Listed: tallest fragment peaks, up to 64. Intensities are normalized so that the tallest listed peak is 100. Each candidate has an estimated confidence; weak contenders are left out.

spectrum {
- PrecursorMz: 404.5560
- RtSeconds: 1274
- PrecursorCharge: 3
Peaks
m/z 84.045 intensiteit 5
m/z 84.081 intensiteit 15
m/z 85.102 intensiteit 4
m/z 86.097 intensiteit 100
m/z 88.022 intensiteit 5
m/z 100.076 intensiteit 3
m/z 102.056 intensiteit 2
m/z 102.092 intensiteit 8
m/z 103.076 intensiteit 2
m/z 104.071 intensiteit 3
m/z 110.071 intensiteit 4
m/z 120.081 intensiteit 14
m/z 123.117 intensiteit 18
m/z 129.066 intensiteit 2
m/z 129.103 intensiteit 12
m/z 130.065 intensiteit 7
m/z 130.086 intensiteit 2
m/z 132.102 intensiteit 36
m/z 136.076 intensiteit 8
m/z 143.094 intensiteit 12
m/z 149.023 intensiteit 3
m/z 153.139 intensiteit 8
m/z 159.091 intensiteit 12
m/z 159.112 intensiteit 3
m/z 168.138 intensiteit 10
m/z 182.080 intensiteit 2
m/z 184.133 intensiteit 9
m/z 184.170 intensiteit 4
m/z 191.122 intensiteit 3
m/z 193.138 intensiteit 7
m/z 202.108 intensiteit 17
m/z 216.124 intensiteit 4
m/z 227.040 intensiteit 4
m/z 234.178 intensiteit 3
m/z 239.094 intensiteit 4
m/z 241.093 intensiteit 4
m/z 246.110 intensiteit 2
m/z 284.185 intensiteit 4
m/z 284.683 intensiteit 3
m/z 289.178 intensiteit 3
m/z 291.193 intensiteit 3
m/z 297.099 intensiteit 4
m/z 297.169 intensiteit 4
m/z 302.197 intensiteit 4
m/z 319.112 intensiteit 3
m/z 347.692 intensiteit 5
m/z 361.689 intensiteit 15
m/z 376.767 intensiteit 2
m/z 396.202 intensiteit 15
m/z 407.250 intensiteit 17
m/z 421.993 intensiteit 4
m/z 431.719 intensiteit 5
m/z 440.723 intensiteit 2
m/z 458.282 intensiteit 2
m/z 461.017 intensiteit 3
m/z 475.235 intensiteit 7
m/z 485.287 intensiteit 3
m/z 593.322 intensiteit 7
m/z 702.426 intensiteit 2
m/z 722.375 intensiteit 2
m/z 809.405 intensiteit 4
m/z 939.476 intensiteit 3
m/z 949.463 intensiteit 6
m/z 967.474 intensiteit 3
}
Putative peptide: RIHWESASLL - 99%
Modifications: none; Formula: C55H86N16O15; Theoretical neutral mass: 1210.6459 Da; Error: +0.3 ppm; Cleavages seen: 7 of 9; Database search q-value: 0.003; Source protein: Complement C3 (C3, P01024); Position in protein: 1310-1319; Order not shown by the fragments: R1-H3
Labelled peaks: 84.05 = E-H2O immonium, 86.10 = L/I immonium, 102.06 = E immonium, 110.07 = H immonium, 132.10 = y_1, 159.09 = W immonium, 246.11 = internal SAS, 297.17 = b_4²⁺, 361.69 = b_5²⁺, 396.20 = b_6-H2O²⁺, 407.25 = b_3, 431.72 = b_7-H2O²⁺, 440.72 = b_7²⁺, 475.24 = b_8-H2O²⁺, 593.32 = b_4, 722.38 = b_5, 809.41 = b_6, 939.48 = a_8, 949.46 = b_8-H2O, 967.47 = b_8

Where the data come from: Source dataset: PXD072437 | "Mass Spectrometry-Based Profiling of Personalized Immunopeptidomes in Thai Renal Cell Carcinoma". The material is from Homo sapiens. Tissue pulverised and lysed; HLA class I complexes immunopurified with W6/32 antibody on Protein G; peptides eluted in 10% acetic acid; offline RP-HPLC into 11 pooled fractions; nano LC-MS/MS on Q Exactive, label-free. Experimental condition: material: kidney tumour tissue; clinical group: renal cell carcinoma; extract: HLA class I immunopeptides (W6/32 immunoprecipitation); fraction: 6. Note that the peptides were measured with no protease digestion. Mass spectrometer: Q Exactive HF.